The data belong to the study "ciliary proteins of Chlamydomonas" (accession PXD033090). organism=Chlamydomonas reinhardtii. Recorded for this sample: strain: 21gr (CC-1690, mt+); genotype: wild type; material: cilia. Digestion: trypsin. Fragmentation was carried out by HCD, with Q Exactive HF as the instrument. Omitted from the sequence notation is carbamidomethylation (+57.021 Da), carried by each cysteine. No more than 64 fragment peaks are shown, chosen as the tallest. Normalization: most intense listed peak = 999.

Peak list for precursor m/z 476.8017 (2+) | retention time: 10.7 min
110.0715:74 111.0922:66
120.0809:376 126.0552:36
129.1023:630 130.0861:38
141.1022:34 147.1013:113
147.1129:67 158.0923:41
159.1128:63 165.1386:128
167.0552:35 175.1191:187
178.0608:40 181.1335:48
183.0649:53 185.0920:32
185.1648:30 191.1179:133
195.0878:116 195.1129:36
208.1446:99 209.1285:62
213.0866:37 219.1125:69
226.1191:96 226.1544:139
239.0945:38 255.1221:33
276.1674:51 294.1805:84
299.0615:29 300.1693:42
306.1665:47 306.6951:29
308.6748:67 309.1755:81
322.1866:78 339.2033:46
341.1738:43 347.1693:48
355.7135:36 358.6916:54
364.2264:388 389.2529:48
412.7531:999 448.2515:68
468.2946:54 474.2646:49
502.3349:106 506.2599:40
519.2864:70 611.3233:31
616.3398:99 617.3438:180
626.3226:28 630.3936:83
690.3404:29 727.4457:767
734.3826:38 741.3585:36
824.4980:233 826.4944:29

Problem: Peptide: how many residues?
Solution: 8 amino acid residues.

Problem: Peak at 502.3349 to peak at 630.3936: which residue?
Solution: They sit 128.0587 apart, and that matches glutamine (Q) (residue mass 128.0586).

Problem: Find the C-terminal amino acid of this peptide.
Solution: Arginine, i.e. R.

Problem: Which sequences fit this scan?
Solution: KPPQIITR
Confidence: secure

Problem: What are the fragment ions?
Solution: [(158.09, "y_1-NH3"), (175.12, "y_1"), (195.11, "PP internal"), (208.14, "b_2-H2O"), (209.13, "b_2-NH3"), (226.12, "PQ internal"), (226.15, "b_2"), (276.17, "y_2"), (306.70, "y_5-H2O^2"), (339.20, "PQI internal"), (355.71, "y_6-NH3^2"), (364.23, "y_6^2"), (389.25, "y_3"), (412.75, "y_7^2"), (502.33, "y_4"), (630.39, "y_5"), (727.45, "y_6"), (824.50, "y_7")]